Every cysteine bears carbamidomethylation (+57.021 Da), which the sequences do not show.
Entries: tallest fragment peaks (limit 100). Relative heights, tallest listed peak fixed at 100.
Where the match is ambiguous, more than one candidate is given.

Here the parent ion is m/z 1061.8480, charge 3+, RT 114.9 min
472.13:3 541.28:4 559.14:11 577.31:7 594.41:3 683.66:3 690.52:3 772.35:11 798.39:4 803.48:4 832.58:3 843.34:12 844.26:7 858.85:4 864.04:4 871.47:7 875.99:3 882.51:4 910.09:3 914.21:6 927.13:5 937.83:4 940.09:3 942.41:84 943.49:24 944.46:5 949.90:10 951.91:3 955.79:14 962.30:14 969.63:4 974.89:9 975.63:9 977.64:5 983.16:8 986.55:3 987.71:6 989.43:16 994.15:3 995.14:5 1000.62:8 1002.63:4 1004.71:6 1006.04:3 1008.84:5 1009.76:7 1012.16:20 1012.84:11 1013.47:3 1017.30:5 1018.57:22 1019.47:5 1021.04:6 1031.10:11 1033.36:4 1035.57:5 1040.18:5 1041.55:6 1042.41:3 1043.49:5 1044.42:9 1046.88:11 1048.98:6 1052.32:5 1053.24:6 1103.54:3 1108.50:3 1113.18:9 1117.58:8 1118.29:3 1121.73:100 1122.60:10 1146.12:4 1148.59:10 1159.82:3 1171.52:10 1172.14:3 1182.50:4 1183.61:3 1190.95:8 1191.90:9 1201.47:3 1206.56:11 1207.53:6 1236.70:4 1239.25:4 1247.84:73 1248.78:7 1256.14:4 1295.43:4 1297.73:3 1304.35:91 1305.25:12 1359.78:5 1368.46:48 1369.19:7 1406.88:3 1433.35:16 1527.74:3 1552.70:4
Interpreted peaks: 577.31 y5 | 803.48 y7 +IL | 1148.59 y10 +PTF | 1121.73 y21^2+ | 1171.52 y22^2+ +V | 1206.56 y23^2+ +A | 1256.14 y24^2+ +V | 772.35 b7 | 843.34 b8 +A | 942.41 b9 +V | 974.89 b19^2+ | 1018.57 b20^2+ +S | 1117.58 b22^2+ +PT | 1247.84 b24^2+ +FI | 1304.35 b25^2+ +L | 1368.46 b26^2+ +Q | 955.79 b27^3+ +E | 559.14 y5-H2O | 844.26 b8 isotope | 943.49 b9 isotope
Peptide matches: {"NSRDEAVAVPEEGSAHQGNSPTFILQETSL": "confident"}
Modified residues: none
Molecular formula: C134H211N39O51
Theoretical neutral mass: 3182.5116 Da
Explained intensity: 55%
Cleavages seen: 12 of 29
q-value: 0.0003
Protein's organism: Canis lupus

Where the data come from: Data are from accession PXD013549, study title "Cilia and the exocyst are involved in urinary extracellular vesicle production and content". Taxon: Canis lupus familiaris. Conditions of this sample: strain: MDCK; material: extracellular vesicles from conditioned medium; medium: MEM with 5% exosome-depleted FBS; extract: ultracentrifugation pellet, tryptic digest. Cleaved with trypsin. Measurements were performed with LTQ Orbitrap Elite as the instrument. Low-resolution MS/MS; allow 0.5 m/z on fragment masses.